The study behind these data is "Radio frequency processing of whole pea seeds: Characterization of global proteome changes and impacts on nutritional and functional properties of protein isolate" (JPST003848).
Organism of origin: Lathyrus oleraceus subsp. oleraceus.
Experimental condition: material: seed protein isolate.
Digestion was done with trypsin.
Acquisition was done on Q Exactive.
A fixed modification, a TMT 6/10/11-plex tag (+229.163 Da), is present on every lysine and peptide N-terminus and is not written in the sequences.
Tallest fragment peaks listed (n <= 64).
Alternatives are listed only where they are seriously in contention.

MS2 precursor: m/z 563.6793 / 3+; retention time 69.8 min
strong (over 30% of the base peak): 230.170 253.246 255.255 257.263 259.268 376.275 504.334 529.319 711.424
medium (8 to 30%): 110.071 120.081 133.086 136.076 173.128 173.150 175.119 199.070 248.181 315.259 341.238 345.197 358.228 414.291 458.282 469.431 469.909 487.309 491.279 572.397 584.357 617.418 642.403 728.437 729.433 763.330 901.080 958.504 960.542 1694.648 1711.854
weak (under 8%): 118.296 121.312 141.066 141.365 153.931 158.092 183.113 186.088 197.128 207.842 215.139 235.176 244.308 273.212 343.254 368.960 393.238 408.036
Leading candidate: DIALSLTELQK
Certainty: 99%
PTMs: only the fixed ones
Molecular formula: C70[13C]8H135N15[15N]2O23
Calculated mass: 1688.0126 Da
Share of listed intensity explained: 37%
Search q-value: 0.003
Protein: ATP synthase subunit gamma, mitochondrial (KIW84_040333, A0A9D4X9X4)
Species: Pisum sativum
Observed mass: 1688.016 Da
Annotated peaks: tag ion 230.170, y(1)+ 376.275, b(5)-H2O+ 711.424, b(3)+ 529.319, y(2)+ 504.334, y(3)+ 617.418, b(5)+ 729.433, b(4)+ 642.403, b(2)+ 458.282, y(2)-NH3+ 487.309, b(1)+ 345.197